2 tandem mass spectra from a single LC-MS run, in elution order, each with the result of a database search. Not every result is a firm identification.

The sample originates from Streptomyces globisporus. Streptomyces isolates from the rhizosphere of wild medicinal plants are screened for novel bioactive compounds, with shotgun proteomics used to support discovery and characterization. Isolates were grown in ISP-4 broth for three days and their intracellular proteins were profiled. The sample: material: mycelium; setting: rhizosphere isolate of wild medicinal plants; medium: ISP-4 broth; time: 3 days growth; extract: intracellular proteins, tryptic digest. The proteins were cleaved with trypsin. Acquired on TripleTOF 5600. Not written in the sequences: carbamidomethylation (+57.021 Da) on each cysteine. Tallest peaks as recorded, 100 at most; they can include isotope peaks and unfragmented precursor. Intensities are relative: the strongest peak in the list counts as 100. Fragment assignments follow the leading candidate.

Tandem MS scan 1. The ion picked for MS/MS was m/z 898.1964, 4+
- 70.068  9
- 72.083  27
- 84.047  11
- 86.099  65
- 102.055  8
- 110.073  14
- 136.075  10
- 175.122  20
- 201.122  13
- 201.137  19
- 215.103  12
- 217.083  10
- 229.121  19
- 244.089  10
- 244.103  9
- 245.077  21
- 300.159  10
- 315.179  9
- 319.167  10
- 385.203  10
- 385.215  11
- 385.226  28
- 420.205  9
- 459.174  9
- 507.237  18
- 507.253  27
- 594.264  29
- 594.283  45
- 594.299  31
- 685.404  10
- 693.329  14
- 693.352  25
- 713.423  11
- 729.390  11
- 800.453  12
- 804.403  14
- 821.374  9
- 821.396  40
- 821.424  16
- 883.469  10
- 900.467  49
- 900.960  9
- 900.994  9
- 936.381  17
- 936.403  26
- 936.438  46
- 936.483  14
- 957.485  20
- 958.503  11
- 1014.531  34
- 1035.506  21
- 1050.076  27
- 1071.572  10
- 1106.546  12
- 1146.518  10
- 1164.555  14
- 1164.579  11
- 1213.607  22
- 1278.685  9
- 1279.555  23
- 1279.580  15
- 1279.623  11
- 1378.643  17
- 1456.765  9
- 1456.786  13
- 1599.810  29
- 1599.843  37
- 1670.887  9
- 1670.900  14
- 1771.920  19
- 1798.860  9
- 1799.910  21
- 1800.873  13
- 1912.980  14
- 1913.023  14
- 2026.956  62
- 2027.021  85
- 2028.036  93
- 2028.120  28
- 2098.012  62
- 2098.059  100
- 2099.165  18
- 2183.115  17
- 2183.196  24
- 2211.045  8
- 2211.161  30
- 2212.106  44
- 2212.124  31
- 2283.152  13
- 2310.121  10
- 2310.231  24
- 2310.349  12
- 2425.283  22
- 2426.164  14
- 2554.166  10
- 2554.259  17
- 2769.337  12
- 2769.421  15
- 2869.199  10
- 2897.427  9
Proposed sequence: unknown

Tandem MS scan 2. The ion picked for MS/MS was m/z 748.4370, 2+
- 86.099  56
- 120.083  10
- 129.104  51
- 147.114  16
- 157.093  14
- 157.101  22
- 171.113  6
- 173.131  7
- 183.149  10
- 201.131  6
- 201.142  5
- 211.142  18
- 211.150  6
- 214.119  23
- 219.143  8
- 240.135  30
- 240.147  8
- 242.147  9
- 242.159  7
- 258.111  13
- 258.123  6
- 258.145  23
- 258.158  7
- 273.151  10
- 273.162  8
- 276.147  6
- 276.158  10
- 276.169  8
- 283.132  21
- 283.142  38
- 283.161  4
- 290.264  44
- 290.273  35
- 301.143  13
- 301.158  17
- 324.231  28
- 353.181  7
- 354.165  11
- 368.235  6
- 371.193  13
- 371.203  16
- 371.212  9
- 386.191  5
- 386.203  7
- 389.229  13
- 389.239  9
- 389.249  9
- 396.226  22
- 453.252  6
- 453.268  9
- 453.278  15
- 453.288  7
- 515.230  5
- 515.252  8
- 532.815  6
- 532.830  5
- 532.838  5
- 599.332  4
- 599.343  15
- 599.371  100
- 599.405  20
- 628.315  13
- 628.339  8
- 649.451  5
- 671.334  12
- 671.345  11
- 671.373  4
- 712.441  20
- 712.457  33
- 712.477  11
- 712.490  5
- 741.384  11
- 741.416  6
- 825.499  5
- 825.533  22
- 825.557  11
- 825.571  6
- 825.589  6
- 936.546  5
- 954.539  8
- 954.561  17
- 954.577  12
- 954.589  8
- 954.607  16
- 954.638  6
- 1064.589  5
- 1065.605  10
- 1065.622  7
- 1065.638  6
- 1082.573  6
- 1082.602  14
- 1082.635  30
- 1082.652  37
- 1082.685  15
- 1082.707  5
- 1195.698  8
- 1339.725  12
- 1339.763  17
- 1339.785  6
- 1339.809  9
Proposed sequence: no reliable match